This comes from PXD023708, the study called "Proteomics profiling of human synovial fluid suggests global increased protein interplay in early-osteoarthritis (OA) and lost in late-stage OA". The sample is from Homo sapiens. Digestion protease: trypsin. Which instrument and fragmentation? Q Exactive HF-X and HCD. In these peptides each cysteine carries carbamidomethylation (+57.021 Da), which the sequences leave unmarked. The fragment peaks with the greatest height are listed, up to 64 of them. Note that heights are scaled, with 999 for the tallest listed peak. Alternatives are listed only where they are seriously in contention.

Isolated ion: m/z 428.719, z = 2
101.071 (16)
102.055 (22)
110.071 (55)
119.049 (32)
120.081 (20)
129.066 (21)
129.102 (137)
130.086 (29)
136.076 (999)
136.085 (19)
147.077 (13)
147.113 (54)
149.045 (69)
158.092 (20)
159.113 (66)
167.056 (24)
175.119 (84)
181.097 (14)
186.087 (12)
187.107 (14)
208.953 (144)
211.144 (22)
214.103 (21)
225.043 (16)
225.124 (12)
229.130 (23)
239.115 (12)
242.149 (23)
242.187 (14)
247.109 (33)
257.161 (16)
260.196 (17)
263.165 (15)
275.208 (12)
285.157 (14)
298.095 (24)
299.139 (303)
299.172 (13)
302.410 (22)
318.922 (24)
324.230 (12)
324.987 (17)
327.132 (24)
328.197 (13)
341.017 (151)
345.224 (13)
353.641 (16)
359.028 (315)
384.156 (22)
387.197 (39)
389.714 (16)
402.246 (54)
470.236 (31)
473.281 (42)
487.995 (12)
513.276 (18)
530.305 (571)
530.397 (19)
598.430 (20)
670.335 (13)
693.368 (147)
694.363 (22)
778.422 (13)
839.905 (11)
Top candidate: YYGAGVAR
Estimated probability: 0.99
Modified residues: none
Calculated mass: 855.4239 Da
Bonds covered: 6 of 7
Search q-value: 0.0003
Protein match: N-acetylmuramoyl-L-alanine amidase (PGLYRP2, Q96PD5)
Protein positions: 303-310
Stretches of unproven order: V6-A7
Annotated peaks: 175.119: y1; 345.224: y3; 402.246: y4; 473.281: y5; 530.305: y6; 693.368: y7; 327.132: b2; 384.156: b3; 158.092: y1-NH3; 229.130: y2-NH3; 328.197: y3-NH3; 513.276: y6-NH3; 299.139: a2; 101.071: internal-GA-CO; 129.066: internal-GA; 186.087: internal-GAG; 285.157: internal-GAGV; 299.172: internal-AGVA; 136.076: imm. Y